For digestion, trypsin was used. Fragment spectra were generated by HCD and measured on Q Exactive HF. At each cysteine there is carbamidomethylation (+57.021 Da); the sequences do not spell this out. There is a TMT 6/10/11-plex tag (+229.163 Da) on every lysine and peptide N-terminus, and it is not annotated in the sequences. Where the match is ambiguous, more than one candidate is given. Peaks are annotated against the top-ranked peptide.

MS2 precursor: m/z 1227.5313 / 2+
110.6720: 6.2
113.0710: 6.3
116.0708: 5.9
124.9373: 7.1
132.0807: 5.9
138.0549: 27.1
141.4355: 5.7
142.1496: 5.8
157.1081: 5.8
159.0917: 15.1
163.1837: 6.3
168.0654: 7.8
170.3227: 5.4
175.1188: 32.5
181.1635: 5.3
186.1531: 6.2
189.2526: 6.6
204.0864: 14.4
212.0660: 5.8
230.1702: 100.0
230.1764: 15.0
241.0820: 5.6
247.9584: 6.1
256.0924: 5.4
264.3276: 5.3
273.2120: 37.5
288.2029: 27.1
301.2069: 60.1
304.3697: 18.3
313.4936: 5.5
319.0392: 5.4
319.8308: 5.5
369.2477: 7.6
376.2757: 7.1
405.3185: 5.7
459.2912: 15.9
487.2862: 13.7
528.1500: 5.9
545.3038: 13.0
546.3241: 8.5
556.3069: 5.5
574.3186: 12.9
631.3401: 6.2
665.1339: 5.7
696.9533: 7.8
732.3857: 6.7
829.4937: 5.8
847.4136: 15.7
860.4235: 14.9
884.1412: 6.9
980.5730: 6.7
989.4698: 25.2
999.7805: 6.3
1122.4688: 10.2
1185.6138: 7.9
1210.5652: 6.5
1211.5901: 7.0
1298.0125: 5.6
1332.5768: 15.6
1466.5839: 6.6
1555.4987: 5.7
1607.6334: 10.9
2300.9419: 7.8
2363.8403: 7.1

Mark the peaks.
157.1081 = y1-H2O; 159.0917 = immonium W; 175.1188 = y1; 230.1702 = tag ion; 273.2120 = a1; 288.2029 = y2; 301.2069 = b1; 459.2912 = a2; 487.2862 = b2; 545.3038 = y4; 546.3241 = a3; 556.3069 = b3-H2O; 574.3186 = b3; 732.3857 = b5; 847.4136 = b6; 860.4235 = y6; 989.4698 = y7; 1122.4688 = b8; 1332.5768 = y11; 1607.6334 = y13

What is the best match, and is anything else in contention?
- AWSTGDCDNGGDEWEQEIR (0.99)

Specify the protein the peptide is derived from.
Serine/threonine-protein phosphatase CPPED1 (CPPED1, Q9BRF8), residues 48 to 66.

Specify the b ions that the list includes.
b1, b2, b3, b5, b6 and b8.

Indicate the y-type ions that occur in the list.
y1, y2, y4, y6, y7, y11 and y13.

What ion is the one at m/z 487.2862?
m/z 487.2862 is labelled b2, which refers to the first 2 residues (AW), charge 1+.